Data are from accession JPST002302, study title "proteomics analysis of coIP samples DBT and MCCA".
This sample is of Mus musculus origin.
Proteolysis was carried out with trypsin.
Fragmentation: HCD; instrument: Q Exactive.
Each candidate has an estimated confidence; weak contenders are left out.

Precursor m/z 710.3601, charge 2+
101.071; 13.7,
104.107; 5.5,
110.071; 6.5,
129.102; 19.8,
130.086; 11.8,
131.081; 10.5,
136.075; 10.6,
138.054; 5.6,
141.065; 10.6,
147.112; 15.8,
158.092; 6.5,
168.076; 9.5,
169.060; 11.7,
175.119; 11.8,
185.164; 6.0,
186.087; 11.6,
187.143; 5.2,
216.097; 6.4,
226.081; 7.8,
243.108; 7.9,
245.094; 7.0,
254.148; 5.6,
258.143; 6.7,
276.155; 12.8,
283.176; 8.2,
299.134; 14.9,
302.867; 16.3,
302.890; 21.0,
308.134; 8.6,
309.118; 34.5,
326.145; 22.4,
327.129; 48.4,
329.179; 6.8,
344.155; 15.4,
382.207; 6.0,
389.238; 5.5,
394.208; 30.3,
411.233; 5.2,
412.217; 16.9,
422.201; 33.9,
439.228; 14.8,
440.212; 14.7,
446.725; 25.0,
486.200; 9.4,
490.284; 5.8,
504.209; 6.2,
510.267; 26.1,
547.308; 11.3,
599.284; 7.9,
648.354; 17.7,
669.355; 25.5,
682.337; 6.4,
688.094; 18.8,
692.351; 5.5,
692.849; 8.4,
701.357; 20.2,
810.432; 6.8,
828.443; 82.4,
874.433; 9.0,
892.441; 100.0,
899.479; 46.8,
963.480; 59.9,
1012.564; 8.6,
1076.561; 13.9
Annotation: y(1)+ at 147.112, y(2)+ at 276.155, y(3)+ at 389.238, y(4)+ at 490.284, y(5)+ at 547.308, y(6)+ at 648.354, y(8)+ at 892.441, y(8)++ at 446.725, y(9)+ at 963.480, y(10)+ at 1076.561, b(2)+ at 186.087, b(3)+ at 243.108, b(4)+ at 344.155, y(1)-H2O+ at 129.102, y(1)-NH3+ at 130.086, y(2)-H2O+ at 258.143, y(8)-CH4SO+ at 828.443, y(8)-H2O+ at 874.433, y(9)-CH4SO+ at 899.479, y(10)-CH4SO+ at 1012.564, b(2)-H2O+ at 168.076, b(2)-NH3+ at 169.060, b(3)-NH3+ at 226.081, b(4)-H2O+ at 326.145, b(4)-NH3+ at 327.129, b(5)-H2O+ at 439.228, b(5)-NH3+ at 440.212, b(6)-H2O+ at 510.267, a(1)+ at 101.071, a(2)+ at 158.092, precursor-H2O++ at 701.357, GGT internal at 216.097, PM[Oxidation] internal at 245.094, GGTI internal at 329.179, PM[Oxidation]TGT internal at 504.209
Rank 1: QGGTIAPM[Oxidation]TGTIEK - 0.98
PTMs: oxidation on M8; Molecular formula: C59H102N16O22S; Bond coverage: 11 of 13; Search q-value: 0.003; Observed mass: 1418.706 Da; Order not shown by the fragments: Q1-G2, P7-M8